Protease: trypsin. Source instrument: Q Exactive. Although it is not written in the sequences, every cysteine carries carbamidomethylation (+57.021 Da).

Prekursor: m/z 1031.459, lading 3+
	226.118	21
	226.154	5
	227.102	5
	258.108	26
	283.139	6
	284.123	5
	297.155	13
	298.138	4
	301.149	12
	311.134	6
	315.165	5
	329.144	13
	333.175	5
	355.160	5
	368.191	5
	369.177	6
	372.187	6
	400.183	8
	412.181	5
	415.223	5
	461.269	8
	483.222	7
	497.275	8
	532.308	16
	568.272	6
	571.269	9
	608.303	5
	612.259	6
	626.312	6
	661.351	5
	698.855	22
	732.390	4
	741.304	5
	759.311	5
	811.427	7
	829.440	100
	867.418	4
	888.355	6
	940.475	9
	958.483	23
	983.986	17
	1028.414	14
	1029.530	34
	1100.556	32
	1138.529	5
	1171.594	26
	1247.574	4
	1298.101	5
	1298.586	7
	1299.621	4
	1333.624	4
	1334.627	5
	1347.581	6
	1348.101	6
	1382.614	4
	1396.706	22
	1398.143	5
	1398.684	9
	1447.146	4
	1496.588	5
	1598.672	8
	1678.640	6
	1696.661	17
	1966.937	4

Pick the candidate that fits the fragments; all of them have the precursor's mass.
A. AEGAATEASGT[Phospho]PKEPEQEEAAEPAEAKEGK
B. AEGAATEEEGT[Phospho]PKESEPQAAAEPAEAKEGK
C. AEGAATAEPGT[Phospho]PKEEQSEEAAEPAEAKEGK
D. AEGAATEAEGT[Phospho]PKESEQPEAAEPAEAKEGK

B, that is, AEGAATEEEGT[Phospho]PKESEPQAAAEPAEAKEGK.

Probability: 0.98
Peak identities: 333.175: y3; 461.269: y4; 532.308: y5; 661.351: y6; 732.390: y7; 829.440: y8; 415.223: y8++; 958.483: y9; 1029.530: y10; 1100.556: y11; 1171.594: y12; 1396.706: y14; 698.855: y14++; 983.986: y19++; 1382.614: y26++; 258.108: b3; 329.144: b4; 400.183: b5; 759.311: b8; 888.355: b9; 1696.661: b16; 315.165: y3-H2O; 811.427: y8-H2O; 940.475: y9-H2O; 1247.574: y24-H3PO4++; 1298.101: y25-H3PO4++; 1333.624: y26-H3PO4++; 311.134: b4-H2O; 483.222: b6-H2O; 612.259: b7-H2O; 741.304: b8-H2O; 1028.414: b11-H3PO4; 1598.672: b16-H3PO4; 1678.640: b16-H2O; 301.149: a4; 372.187: a5; 226.118: int(PQ); 226.154: int(PK); 227.102: int(EP); 297.155: int(PQA); 298.138: int(AEP); 355.160: int(EPQ); 368.191: int(PQAA); 369.177: int(AAEP); 568.272: int(PQAAAE); 571.269: int(PKESE); 626.312: int(PAEAKE)